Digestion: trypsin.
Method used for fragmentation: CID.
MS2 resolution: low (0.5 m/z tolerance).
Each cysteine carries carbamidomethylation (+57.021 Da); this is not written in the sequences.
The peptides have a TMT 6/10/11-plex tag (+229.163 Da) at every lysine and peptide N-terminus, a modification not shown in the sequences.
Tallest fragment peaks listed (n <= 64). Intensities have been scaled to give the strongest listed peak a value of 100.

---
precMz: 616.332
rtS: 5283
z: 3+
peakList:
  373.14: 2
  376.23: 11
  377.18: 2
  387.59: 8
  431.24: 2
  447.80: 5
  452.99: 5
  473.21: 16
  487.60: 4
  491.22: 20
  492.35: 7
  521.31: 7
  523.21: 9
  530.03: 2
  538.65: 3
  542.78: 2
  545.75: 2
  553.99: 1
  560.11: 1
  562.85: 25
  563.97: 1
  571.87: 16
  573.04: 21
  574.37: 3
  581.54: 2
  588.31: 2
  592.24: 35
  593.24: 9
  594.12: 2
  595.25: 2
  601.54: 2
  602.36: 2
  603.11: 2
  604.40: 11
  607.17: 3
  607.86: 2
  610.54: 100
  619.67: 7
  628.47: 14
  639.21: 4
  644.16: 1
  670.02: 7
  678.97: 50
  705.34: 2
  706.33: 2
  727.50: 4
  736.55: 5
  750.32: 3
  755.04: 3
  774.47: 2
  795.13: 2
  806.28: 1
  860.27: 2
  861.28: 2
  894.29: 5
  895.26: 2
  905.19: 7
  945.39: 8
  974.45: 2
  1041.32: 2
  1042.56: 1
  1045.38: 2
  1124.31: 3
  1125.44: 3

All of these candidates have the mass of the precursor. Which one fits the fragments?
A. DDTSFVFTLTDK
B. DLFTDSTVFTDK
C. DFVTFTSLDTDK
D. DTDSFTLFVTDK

Choice A (DDTSFVFTLTDK).

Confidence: 99%
Annotated peaks: {"376.23": "y1", "377.18": "y1 isotope", "447.80": "b6²⁺", "473.21": "y2-H2O", "491.22": "y2", "492.35": "y2 isotope", "521.31": "b7²⁺", "562.85": "b8-H2O²⁺", "571.87": "b8²⁺", "592.24": "y3", "593.24": "y3 isotope", "610.54": "precursor-H2O³⁺", "628.47": "b9²⁺", "678.97": "b10²⁺", "705.34": "y4", "894.29": "b6", "895.26": "b6 isotope"}